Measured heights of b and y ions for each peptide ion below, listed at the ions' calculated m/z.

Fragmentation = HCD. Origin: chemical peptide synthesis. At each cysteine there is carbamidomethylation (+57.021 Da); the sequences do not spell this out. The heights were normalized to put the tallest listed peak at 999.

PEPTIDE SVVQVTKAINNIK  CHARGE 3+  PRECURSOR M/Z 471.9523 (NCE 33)
147.113;330 = y1
187.108;629 = b2
260.197;100 = y2
286.176;30 = b3
374.240;60 = y3
400.753;110 = y7++
451.277;200 = y8++
488.283;180 = y4
500.811;330 = y9++
564.840;280 = y10++
601.367;200 = y5
614.375;999 = y11++
663.909;40 = y12++
672.404;519 = y6
800.499;250 = y7
901.547;589 = y8
1000.615;430 = y9
1128.674;20 = y10

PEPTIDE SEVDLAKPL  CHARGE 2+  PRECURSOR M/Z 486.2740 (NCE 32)
132.102;170 = y1
217.082;999 = b2
229.155;589 = y2
316.150;60 = b3
357.250;180 = y3
378.237;10 = y7++
428.287;90 = y4
431.177;80 = b4
541.371;130 = y5
544.261;20 = b5
656.398;240 = y6
755.466;150 = y7
840.446;60 = b8

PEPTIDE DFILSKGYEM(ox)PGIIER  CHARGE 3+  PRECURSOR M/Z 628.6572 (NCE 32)
175.119;150 = y1
263.103;799 = b2
304.162;60 = y2
342.706;240 = y6++
376.187;210 = b3
416.223;20 = y7++
417.246;180 = y3
489.271;40 = b4
530.330;100 = y4
587.351;140 = y5
649.310;20 = b11++
654.834;230 = y11++
684.404;999 = y6
698.350;380 = y12++
734.363;10 = b13++
754.893;410 = y13++
811.435;190 = y14++
831.439;110 = y7
960.482;90 = y8
1053.525;30 = b9
1123.545;50 = y9
1180.567;230 = y10
1200.561;20 = b10
1308.662;20 = y11